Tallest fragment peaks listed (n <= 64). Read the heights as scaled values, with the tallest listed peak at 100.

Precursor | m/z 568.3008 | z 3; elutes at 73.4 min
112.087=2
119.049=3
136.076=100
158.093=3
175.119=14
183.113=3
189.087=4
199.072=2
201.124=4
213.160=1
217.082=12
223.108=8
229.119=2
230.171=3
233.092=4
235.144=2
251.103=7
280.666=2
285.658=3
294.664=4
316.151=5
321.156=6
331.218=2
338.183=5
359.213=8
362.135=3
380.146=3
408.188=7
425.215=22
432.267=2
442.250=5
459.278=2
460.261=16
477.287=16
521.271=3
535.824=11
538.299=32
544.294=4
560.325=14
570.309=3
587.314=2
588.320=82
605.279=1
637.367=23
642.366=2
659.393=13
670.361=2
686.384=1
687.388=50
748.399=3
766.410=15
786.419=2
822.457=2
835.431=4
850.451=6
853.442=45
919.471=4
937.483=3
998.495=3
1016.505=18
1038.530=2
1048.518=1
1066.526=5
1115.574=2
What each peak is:
- y1 +R, 175.119
- y2 +Y, 338.183
- y3 +S, 425.215
- y4 +L, 538.299
- y5 +V, 637.367
- y6 +E, 766.410
- y7 +S, 853.442
- y8 +Y, 1016.505
- y9 +V, 1115.574
- b1 +(+229.16)-E, 359.213
- b2 +T, 460.261
- b3 +Q, 588.320
- b4 +V, 687.388
- b5 +Y, 850.451
- b6 +S, 937.483
- b7 +E, 1066.526
- y1-NH3, 158.093
- y2-NH3, 321.156
- y3-NH3, 408.188
- y4-NH3, 521.271
- y6-H2O, 748.399
- y7-H2O, 835.431
- y8-H2O, 998.495
- b2-H2O, 442.250
- b3-H2O, 570.309
- b4-NH3, 670.361
- b6-H2O, 919.471
- b7-H2O, 1048.518
- a1, 331.218
- a2, 432.267
- a3, 560.325
- a4, 659.393
- a5, 822.457
- a7, 1038.530
- internal LS-H2O, 183.113
- internal SE-CO, 189.087
- internal SE-H2O, 199.072
- internal LS, 201.124
- internal VL, 213.160
- internal SE, 217.082
- internal YS-CO, 223.108
- internal EV, 229.119
- internal YS-H2O, 233.092
- internal YS, 251.103
- internal SEV, 316.151
- internal YSE-H2O, 362.135
- internal YSE, 380.146
- imm(R-NH3), 112.087
- imm(Y), 136.076
- cleaved tag, 230.171
Candidates, best first:
  (+229.16)-ETQVYSEVLSYR	almost certain
Formula: C73[13C]4H120N17[15N]O25
Intensity explained: 91%
Backbone bonds with an ion: 11 of 11
Precursor neutral mass: 1701.881 Da

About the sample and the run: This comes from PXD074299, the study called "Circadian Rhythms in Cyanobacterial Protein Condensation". The analysed material came from Synechococcus elongatus PCC 7942 = FACHB-805. Experimental condition: strain: PCC 7942; time: dawn; extract: soluble supernatant fraction. The enzyme used for digestion was trypsin. For these measurements the instrument was Orbitrap Fusion Lumos and fragmentation was done by HCD.